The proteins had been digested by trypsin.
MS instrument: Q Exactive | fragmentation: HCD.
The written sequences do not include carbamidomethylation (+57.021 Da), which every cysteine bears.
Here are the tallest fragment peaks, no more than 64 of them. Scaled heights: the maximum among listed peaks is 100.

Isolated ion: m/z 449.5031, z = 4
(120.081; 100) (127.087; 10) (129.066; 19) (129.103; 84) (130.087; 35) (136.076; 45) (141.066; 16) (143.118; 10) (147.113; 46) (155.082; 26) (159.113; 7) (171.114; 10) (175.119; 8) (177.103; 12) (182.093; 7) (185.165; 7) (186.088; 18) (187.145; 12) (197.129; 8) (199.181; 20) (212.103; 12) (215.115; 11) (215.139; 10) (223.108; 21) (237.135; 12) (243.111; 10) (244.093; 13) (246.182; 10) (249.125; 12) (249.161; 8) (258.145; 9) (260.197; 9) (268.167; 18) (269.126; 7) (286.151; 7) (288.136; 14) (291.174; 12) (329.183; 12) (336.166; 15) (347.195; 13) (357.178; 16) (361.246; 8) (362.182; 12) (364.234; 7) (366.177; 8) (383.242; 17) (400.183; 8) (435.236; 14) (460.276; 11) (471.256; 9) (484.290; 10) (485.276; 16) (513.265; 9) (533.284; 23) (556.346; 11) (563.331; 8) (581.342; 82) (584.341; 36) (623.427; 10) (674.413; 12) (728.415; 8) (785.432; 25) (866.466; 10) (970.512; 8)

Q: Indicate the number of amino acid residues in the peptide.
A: Length: 19 residues.

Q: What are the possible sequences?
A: VKDAGIIGAGGAGFPTHVK
Confidence in the match: 99%

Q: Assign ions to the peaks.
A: imm(F) = 120.081, y(1)-H2O = 129.103, y(1)-NH3 = 130.087, y(1) = 147.113, internal-GAG = 186.088, internal-GAGG = 243.111, internal-DAG = 244.093, y(2) = 246.182, y(5)^2+ = 291.174, internal-PTH = 336.166, internal-DAGI = 357.178, y(3) = 383.242, internal-PTHV = 435.236, b(5) = 471.256, y(4) = 484.290, a(6) = 556.346, y(5)-H2O = 563.331, y(5) = 581.342, b(6) = 584.341, y(6) = 728.415, y(7) = 785.432, y(10) = 970.512

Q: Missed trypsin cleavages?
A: Missed cleavages: 1; C-terminal to K2.

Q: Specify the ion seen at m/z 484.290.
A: m/z 484.290, ion y(4), the last 4 residues (THVK), charge 1+.

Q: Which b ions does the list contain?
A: b5 and b6.